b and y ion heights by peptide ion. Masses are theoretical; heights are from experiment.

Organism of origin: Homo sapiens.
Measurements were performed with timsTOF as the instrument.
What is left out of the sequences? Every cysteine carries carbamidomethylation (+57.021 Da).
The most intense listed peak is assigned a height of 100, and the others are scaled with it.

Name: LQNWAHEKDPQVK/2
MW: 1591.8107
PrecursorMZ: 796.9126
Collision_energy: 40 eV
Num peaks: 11
356.193 47 b3+
471.293 100 y4+
586.320 44 y5+
714.414 85 y6+
843.457 29 y7+
879.411 68 b7+
980.516 58 y8+
1007.506 52 b8+
1051.553 8 y9+
1122.533 8 b9+
1347.644 44 b11+

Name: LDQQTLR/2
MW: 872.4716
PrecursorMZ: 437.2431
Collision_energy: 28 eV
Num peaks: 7
229.118 34 b2+
288.203 30 y2+
357.177 35 b3+
389.251 25 y3+
517.309 33 y4+
645.368 100 y5+
760.395 81 y6+

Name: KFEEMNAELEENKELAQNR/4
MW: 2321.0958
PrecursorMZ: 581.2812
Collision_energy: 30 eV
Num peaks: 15
405.213 60 b3+
417.220 31 y3+
488.258 98 y4+
534.256 100 b4+
551.286 86 y9++
601.342 55 y5+
615.807 41 y10++
665.296 77 b5+
672.349 76 y11++
730.384 64 y6+
736.871 64 y12++
779.339 41 b6+
850.376 36 b7+
972.522 28 y8+
979.419 24 b8+

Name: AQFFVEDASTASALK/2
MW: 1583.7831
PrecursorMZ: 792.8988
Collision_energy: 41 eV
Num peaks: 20
200.103 13 b2+
331.234 23 y3+
347.171 100 b3+
418.266 86 y4+
489.303 38 y5+
494.240 53 b4+
590.351 71 y6+
593.308 38 b5+
677.383 64 y7+
722.351 4 b6+
748.420 58 y8+
837.378 29 b7+
863.447 36 y9+
908.415 32 b8+
992.490 69 y10+
1091.558 66 y11+
1096.495 4 b10+
1238.626 28 y12+
1254.564 19 b12+
1385.695 36 y13+

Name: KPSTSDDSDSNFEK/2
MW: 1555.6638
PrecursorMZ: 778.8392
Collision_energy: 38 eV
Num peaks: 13
423.224 100 y3+
616.294 30 b6+
624.299 38 y5+
731.321 6 b7+
818.353 32 b8+
933.380 7 b9+
941.385 30 y8+
1056.412 31 y9+
1134.455 70 b11+
1143.444 52 y10+
1244.491 35 y11+
1410.566 20 b13+
1428.576 18 y13+

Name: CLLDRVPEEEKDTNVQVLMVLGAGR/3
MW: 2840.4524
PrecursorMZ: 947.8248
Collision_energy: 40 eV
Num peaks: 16
473.283 61 y5+
572.352 35 y6+
685.343 74 b11++
703.392 38 y7+
742.856 100 b12++
757.403 55 b6+
816.476 15 y8+
850.401 18 b14++
865.467 29 y16++
899.936 53 b15++
915.544 40 y9+
963.965 52 b16++
994.510 44 y18++
1013.499 50 b17++
1043.603 24 y10+
1142.671 39 y11+

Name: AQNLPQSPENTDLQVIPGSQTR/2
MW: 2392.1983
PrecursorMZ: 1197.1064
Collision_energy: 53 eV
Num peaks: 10
314.146 96 b3+
404.225 49 y3+
427.230 49 b4+
645.331 100 y6+
652.341 46 b6+
739.373 64 b7+
758.416 65 y7+
965.469 24 b9+
985.543 40 y9+
1079.512 15 b10+

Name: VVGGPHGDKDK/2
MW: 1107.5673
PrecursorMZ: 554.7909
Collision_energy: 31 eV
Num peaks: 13
256.166 23 b3+
262.140 82 y2+
390.235 46 y3+
505.262 100 y4+
562.283 59 y5+
699.342 55 y6+
719.347 52 b8+
796.395 20 y7+
847.442 41 b9+
853.416 38 y8+
910.438 65 y9+
962.469 59 b10+
1009.506 48 y10+

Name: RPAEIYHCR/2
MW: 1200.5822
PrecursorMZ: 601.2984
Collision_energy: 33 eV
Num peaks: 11
335.150 100 y2+
454.241 84 b4+
472.209 53 y3+
567.325 58 b5+
635.272 25 y4+
730.388 37 b6+
748.356 36 y5+
867.447 16 b7+
877.398 61 y6+
948.436 61 y7+
1045.488 75 y8+

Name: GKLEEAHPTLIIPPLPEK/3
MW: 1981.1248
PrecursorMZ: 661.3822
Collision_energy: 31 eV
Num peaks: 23
299.208 18 b3+
340.703 59 y6++
373.208 44 y3+
428.250 29 b4+
538.790 31 b10++
557.293 17 b5+
583.345 40 y5+
595.332 77 b11++
609.379 11 y11++
651.874 30 b12++
680.398 88 y6+
700.401 46 b13++
713.427 16 y13++
765.389 15 b7+
793.482 40 y7+
842.469 100 y15++
853.996 48 b16++
899.011 37 y16++
906.566 27 y8+
1120.698 5 y10+
1189.658 26 b11+
1217.750 24 y11+
1302.742 45 b12+